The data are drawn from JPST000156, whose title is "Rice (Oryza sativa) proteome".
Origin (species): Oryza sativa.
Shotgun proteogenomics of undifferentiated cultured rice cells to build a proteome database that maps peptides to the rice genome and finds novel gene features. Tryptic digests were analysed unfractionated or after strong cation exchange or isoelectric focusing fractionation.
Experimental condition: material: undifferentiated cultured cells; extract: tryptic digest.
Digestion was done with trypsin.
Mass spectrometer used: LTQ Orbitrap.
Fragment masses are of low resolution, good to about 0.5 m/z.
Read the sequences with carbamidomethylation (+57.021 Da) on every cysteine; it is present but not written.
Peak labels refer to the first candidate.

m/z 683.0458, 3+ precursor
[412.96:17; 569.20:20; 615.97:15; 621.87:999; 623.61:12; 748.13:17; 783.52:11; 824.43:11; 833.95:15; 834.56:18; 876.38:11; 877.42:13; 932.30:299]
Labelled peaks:
* 932.30 = y17++
* 621.87 = y17+++
Sequence: ALPVTAFQLNPAPPEPEKK (0.90)
Precursor error: +0.3 ppm; Explained intensity: 89%; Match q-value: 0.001; Residues whose order the peaks leave open: A1-L2, P3-K19